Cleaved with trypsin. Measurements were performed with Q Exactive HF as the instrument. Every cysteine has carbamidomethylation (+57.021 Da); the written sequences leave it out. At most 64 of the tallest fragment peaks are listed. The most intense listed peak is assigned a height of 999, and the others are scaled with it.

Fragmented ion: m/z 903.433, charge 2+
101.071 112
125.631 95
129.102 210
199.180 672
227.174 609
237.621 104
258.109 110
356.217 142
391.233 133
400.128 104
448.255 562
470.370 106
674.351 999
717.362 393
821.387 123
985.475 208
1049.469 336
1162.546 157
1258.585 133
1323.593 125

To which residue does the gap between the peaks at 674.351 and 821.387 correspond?
Taking the difference yields 147.036, in agreement with methionine (M) with oxidation, residue mass 147.035.

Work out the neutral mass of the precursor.
1804.851 Da, from (m/z − 1.00728) × 2.

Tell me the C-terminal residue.
K, that is, lysine.

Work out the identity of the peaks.
immonium Q = 101.071; y1-H2O = 129.102; a2 = 199.180; b2 = 227.174; int(EQ) = 258.109; b3 = 356.217; y3 = 391.233; y4 = 448.255; y6 = 674.351; y7 = 821.387; b8 = 985.475; y9 = 1049.469; y10 = 1162.546; y11-CH4SO = 1258.585

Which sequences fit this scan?
  ILEQCLNNM[Oxidation]PEGPFK, very strong, 99%

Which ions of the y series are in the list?
y3, y4, y6, y7, y9 and y10.

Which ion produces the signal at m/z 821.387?
That's y7 at m/z 821.387, in other words the last 7 residues (MPEGPFK), charge 1+.

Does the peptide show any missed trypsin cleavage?
None were missed.

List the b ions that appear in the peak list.
b2, b3 and b8.